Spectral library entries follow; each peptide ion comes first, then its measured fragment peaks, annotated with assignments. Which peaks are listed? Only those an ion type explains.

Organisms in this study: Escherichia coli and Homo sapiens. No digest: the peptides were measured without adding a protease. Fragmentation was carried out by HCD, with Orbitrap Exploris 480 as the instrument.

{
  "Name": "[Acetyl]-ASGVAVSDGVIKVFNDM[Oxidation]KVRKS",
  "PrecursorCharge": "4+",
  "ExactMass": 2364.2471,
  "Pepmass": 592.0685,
  "peaks": [[114.0549, 1385, "b1"], [120.0809, 3201, "imm(F)"], [129.1024, 7690, "int(GV-CO)"], [143.1181, 7021, "int(VA-CO)"], [157.0969, 1000, "int(GV)"], [171.1129, 3391, "int(VA)"], [183.0765, 2225, "b2-H2O"], [228.1345, 1232, "int(GVA)"], [240.0983, 7104, "b3-H2O"], [244.1295, 1594, "int(SGV)"], [258.1090, 4319, "b3"], [329.1834, 984, "a4"], [357.1772, 2366, "b4"], [359.1552, 1035, "int(VSDG)"], [546.3151, 909, "y14(3+)"], [613.6655, 3022, "y16(3+)"], [646.6880, 2059, "y17(3+)"], [670.3661, 3062, "y18(3+)"], [684.3770, 2236, "y11(2+)"], [708.9240, 923, "y12-CH4SO(2+)"], [740.9181, 2432, "y12(2+)"], [818.9608, 2698, "y14(2+)"], [867.4757, 1022, "y15-H2O(2+)"], [876.4804, 2219, "y15(2+)"], [887.9973, 3171, "y16-CH4SO(2+)"], [911.4864, 1186, "y16-NH3(2+)"], [919.9941, 10000, "y16(2+)"], [969.5297, 1361, "y17(2+)"], [1005.0437, 1390, "y18(2+)"], [1140.5791, 1203, "y9"]]
}
Confidence: almost certain

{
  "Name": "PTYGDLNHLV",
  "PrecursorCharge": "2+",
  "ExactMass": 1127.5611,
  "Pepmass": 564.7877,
  "peaks": [[110.0715, 10000, "imm(H)"], [136.0760, 4904, "imm(Y)"], [171.1131, 6608, "a2"], [181.0972, 2070, "b2-H2O"], [199.1080, 3893, "b2"], [368.2298, 1458, "y3"], [449.7061, 2037, "b8(2+)"], [761.3452, 2120, "b7"], [767.4069, 2507, "y7"], [930.4713, 3097, "y8"], [1031.5175, 2718, "y9"]]
}
Confidence: almost certain

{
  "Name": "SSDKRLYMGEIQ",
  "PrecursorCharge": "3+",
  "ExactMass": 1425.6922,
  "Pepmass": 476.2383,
  "peaks": [[130.0500, 9624, "y1-NH3"], [136.0758, 4377, "imm(Y)"], [147.0765, 10000, "y1"], [175.0715, 942, "b2"], [187.0716, 943, "int(GE)"], [243.1348, 561, "y2-NH3"], [519.7539, 706, "b9(2+)"], [575.2725, 837, "b10-H2O(2+)"], [584.2768, 4482, "b10(2+)"], [617.8190, 977, "y10-H2O(2+)"], [618.3107, 1083, "y10-NH3(2+)"], [626.8280, 1477, "y10(2+)"], [640.8159, 687, "b11(2+)"], [850.4433, 1281, "b7"], [981.4841, 813, "b8"], [1038.5096, 1027, "b9"], [1139.5488, 910, "a10"], [1167.5466, 4858, "b10"]]
}
Confidence: almost certain